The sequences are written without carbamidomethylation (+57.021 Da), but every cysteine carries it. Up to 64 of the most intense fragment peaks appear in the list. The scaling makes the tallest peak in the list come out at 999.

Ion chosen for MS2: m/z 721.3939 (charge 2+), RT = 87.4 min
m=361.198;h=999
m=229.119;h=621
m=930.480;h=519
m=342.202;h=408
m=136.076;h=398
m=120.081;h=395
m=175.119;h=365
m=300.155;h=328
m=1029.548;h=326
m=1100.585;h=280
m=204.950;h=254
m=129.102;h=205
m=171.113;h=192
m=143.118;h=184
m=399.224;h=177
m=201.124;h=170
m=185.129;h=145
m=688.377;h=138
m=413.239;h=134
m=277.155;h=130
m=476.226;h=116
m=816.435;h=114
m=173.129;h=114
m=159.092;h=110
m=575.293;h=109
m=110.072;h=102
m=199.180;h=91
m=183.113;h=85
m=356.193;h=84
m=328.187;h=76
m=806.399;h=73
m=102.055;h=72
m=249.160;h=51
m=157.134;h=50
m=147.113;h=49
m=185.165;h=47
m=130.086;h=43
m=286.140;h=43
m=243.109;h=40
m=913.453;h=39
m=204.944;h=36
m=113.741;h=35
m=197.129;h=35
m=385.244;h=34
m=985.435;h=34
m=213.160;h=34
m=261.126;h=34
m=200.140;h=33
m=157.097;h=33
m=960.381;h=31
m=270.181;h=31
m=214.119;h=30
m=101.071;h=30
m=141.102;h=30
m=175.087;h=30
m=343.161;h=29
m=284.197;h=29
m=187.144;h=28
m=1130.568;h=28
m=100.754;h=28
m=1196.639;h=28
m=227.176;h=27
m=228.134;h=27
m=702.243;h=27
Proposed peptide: IDLAVNQIVDWR [0.99]
Mods: none | Molecular formula: C65H104N18O19 | Calculated mass: 1440.7725 Da | Precursor mass error: +0.5 ppm | Explained intensity: 69% | Precursor neutral mass: 1440.773 Da
Ion assignments: imm Q (101.07); int. AV-CO (143.12); int. LA-CO (157.13); imm W (159.09); int. AV (171.11); y1 (175.12); int. LA (185.13); int. IV-CO (185.17); a2 (201.12); int. IV (213.16); int. VN (214.12); b2 (229.12); int. NQ (243.11); int. LAV (284.20); int. DLA (300.16); int. IVD (328.19); b3 (342.20); int. NQI (356.19); y2 (361.20); a4 (385.24); int. DLAV (399.22); b4 (413.24); y3 (476.23); y4 (575.29); y5 (688.38); y6 (816.44); y7-NH3 (913.45); y7 (930.48); y8 (1029.55); y9 (1100.59); y10-NH3 (1196.64)

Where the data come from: Protein cleavage by trypsin. Source instrument: Q Exactive.